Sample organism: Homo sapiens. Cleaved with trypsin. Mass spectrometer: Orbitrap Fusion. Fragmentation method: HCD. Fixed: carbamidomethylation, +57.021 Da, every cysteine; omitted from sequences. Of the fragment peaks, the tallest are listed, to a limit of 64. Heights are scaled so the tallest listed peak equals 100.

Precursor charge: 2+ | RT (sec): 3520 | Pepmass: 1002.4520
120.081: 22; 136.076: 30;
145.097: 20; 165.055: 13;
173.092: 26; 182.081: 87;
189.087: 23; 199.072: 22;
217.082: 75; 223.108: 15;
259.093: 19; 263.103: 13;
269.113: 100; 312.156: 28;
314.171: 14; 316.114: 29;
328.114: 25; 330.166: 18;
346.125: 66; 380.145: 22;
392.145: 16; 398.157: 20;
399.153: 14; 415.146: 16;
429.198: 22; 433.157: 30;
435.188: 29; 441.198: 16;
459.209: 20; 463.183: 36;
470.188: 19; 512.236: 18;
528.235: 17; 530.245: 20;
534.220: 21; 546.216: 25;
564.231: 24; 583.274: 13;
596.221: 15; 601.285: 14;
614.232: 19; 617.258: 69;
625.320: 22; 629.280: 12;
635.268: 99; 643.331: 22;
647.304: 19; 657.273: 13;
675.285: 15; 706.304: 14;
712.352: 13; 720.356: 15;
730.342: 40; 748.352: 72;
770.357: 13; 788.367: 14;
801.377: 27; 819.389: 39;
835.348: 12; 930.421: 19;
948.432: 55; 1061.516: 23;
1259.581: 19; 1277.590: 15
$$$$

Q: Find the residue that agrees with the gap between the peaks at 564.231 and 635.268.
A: For a gap of 71.037, the match is alanine (A), with residue mass 71.037.

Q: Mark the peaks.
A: 120.081 immonium F; 136.076 immonium Y; 145.097 a2; 173.092 b2; 182.081 y1; 189.087 int(DT-CO); 199.072 int(DT-H2O); 217.082 int(DT); 259.093 int(EE); 263.103 int(FD); 269.113 y2; 312.156 int(LDT-H2O); 314.171 int(EAI); 316.114 int(DEA); 328.114 int(SEE-H2O); 330.166 int(LDT); 346.125 int(SEE); 380.145 y3-H2O; 392.145 int(FDE); 398.157 y3; 429.198 int(DEAI); 433.157 int(SEES); 435.188 b4; 459.209 int(ELDT); 463.183 int(AFDE); 546.216 b5-H2O; 564.231 b5; 596.221 y5-H2O; 614.232 y5; 617.258 b6-H2O; 635.268 b6; 720.356 a7; 730.342 b7-H2O; 748.352 b7; 801.377 b8-H2O; 819.389 b8; 930.421 b9-H2O; 948.432 b9; 1061.516 b10; 1259.581 b12-H2O; 1277.590 b12

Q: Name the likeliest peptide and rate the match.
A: TAFDEAIAELDTLSEESY
Certainty: 0.99

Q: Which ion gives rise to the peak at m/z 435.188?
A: m/z: 435.188 | Ion: b4 | Description: the first 4 residues (TAFD), charge 1+

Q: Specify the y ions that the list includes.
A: y1, y2, y3 and y5.

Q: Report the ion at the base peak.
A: The ion observed at m/z 269.113 is y2. It represents the last 2 residues (SY), charge 1+.

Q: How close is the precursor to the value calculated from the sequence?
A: m/z (calc) = 1002.4520; error = 0.0 ppm.